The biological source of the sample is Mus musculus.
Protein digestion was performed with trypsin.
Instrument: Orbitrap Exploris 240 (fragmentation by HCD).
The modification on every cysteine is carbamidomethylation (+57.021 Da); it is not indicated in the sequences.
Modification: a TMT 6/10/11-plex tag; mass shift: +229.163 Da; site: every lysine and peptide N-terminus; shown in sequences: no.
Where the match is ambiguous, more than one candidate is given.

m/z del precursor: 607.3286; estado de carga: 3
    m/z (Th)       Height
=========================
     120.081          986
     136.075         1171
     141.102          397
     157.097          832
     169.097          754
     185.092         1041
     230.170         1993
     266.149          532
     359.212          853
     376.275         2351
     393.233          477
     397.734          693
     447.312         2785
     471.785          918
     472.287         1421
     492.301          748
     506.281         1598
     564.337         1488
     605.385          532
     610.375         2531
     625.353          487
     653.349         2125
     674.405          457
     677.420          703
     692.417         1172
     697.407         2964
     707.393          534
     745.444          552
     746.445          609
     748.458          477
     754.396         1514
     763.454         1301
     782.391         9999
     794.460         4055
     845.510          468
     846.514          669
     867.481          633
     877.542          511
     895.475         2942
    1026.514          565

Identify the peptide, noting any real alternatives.
EFFEIMPSYAK 0.99

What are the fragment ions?
782.391 = b4, 794.460 = y5, 697.407 = y4, 895.475 = b5, 447.312 = y2, 610.375 = y3, 376.275 = y1, 653.349 = b3, 230.170 = whole tag, 506.281 = b2, 754.396 = a4, 136.075 = immonium Y, 185.092 = internal-PS, 120.081 = immonium F, 359.212 = b1, 157.097 = internal-PS-CO, 397.734 = y5^2+, 867.481 = a5, 1026.514 = b6, 625.353 = a3
Looks chimeric with: YVISAIPPALGMK [z=3] - 492.301 = b2, 564.337 = y3, 605.385 = b3, 677.420 = y4, 692.417 = b4, 748.458 = y5, 763.454 = b5, 845.510 = y6